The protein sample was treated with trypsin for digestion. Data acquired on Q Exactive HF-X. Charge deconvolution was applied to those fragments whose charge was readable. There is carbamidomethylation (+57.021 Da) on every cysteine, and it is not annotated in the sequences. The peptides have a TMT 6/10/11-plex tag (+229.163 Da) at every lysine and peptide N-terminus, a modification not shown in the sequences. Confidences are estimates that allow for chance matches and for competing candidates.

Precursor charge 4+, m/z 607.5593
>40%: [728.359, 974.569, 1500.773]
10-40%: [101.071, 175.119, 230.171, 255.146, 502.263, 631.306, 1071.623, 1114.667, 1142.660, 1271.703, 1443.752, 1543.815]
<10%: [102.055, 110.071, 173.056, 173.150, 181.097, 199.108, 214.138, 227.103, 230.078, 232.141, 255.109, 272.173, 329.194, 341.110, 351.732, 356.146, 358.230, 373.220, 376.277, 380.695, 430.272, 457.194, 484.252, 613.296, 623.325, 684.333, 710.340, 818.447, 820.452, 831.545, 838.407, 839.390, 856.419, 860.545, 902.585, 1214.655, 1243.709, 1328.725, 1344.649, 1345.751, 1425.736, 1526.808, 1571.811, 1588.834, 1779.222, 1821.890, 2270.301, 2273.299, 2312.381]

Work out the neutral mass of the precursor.
Result 2426.208 Da; calc: (m/z − 1.00728) × 4.

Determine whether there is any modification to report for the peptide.
The answer is no.

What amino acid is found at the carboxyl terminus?
Arginine (R).

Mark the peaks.
y1	175.119
y2	272.173
y3	373.220
y4	502.263
y5	631.306
y6	728.359
y7	856.419
b1	358.230
b4++	430.272
b5	974.569
b6	1071.623
b7	1142.660
b8	1271.703
b9	1328.725
b10	1443.752
b11	1500.773
b12	1571.811
y2-NH3	255.146
y4-H2O	484.252
y5-H2O	613.296
y7-H2O	838.407
y7-NH3	839.390
b10-H2O	1425.736
a7	1114.667
a8	1243.709
a12	1543.815
int GD	173.056
int TP-H2O	181.097
int TP	199.108
int PE	227.103
int GDG	230.078
int PEE	356.146
int PEET	457.194
imm(Q)	101.071
imm(E)	102.055
intact tag	230.171

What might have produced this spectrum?
QGSKDPAEGDGAQPEETPR (high)

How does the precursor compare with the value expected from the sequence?
Calculated m/z: 607.5593; error: +0.1 ppm.